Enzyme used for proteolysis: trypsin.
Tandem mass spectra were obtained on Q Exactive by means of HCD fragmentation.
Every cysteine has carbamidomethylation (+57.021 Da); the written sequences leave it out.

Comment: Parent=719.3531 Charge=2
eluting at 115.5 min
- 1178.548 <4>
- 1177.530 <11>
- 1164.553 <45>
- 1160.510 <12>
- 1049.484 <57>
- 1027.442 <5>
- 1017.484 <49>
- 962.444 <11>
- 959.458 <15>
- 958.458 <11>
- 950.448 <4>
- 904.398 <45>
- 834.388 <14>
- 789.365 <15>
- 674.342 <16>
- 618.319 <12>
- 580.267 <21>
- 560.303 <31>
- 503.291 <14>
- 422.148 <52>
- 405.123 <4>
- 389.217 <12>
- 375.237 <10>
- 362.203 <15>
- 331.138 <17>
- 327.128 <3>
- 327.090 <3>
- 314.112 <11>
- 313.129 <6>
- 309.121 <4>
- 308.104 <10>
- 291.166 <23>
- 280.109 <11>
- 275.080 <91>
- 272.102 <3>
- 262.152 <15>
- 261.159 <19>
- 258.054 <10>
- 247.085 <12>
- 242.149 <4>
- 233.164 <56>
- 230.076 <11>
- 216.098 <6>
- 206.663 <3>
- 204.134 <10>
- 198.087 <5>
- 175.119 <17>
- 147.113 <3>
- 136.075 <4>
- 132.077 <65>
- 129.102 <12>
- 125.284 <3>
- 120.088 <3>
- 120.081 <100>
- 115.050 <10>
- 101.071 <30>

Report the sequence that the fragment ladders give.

The precursor is at m/z 719.3531, its charge is 2+, and its neutral mass is 1436.692 Da.

y ladder, read from the C-terminal end, beginning with water plus a proton (19.018):
y1 175.119: +156.101 = R
y2 262.152: +87.033 = S
y3 375.237: +113.085 = L/I
y4 503.291: +128.054 = Q
y5 618.319: +115.028 = D
y7 834.388: +216.069 = a gap that may be D + T, or E + S (this step gives no order)
y8 962.444: +128.056 = Q
y9 1049.484: +87.040 = S
y10 1177.530: +128.046 = Q
Beyond the last y ion, up to the whole peptide (MH+): 260.17 = a gap that may be F + L/I (this step gives no order)

b series, N-terminal residue first, counted from a proton (1.007):
b2 261.159: +260.152 = a gap that may be F + L/I (this step gives no order)
b3 389.217: +128.058 = Q

So far the sequence reads [260.152]QSQ[216.069]DQLSR, with masses in place of the unread parts. L stands for leucine or isoleucine, which have the same mass.

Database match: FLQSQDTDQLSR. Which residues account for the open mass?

260.152: FL, 260.152 by calculation
216.069: DT, 216.075 by calculation
Peptide mass: 1436.690 Da (calculated).

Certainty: near certain, 99%
Peak labels: 175.119 is y1+ | 262.152 is y2+ | 375.237 is y3+ | 503.291 is y4+ | 618.319 is y5+ | 834.388 is y7+ | 962.444 is y8+ | 1049.484 is y9+ | 1177.530 is y10+ | 261.159 is b2+ | 389.217 is b3+ | 1160.510 is y10-NH3+ | 580.267 is y10-H2O++ | 233.164 is a2+ | 101.071 is imm(Q) | 120.081 is imm(F)
Probable second peptide in the scan: NCFIDDNPTASGK (2+, m/z 719.82): 147.113 is y1+ | 204.134 is y2+ | 275.080 is b2+ | 291.166 is y3+ | 362.203 is y4+ | 422.148 is b3+ | 560.303 is y6+ | 674.342 is y7+ | 904.398 is y9+ | 1017.484 is y10+ | 1164.553 is y11+